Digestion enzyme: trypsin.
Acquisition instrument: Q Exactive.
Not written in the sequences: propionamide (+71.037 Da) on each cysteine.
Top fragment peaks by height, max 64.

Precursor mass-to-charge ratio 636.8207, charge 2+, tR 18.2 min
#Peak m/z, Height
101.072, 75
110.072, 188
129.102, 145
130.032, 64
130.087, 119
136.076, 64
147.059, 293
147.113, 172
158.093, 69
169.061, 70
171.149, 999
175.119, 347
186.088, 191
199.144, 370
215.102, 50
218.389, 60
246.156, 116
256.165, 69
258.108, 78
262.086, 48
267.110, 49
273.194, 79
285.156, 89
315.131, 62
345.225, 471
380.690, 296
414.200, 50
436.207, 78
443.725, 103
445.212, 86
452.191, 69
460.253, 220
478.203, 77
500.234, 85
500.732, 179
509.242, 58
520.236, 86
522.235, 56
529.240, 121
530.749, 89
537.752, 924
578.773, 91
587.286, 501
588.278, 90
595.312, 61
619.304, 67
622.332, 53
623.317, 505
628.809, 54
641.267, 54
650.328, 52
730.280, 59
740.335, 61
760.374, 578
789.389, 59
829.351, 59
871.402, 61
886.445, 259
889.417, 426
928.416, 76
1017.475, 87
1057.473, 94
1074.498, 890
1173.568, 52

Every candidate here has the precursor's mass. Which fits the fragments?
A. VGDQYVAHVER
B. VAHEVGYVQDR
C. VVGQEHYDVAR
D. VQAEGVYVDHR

C. Matched b and y fragment ions: 3 for A, 3 for B, 19 for C and 3 for D.

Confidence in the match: 0.99
Marked peaks:
mz,ion
171.149,a2
537.752,y9 2+
1074.498,y9
760.374,y6
623.317,y5
587.286,y10 2+
345.225,y3
889.417,y7
199.144,b2
175.119,y1
380.690,y6 2+
460.253,y4
186.088,internal GQ
110.072,immonium H
500.732,y8-NH3 2+
529.240,y9-NH3 2+
246.156,y2
1057.473,y9-NH3
578.773,y10-NH3 2+
285.156,internal VGQ
1017.475,y8
445.212,y7 2+
500.234,y8-H2O 2+
258.108,internal QE
436.207,y7-H2O 2+
928.416,b8
101.072,immonium Q
256.165,b3
158.093,y1-NH3
452.191,internal GQEH
136.076,immonium Y
315.131,internal GQE
871.402,y7-H2O
509.242,y8 2+
622.332,a6
1173.568,y10
650.328,b6
414.200,internal VGQE
215.102,internal DV
267.110,internal EH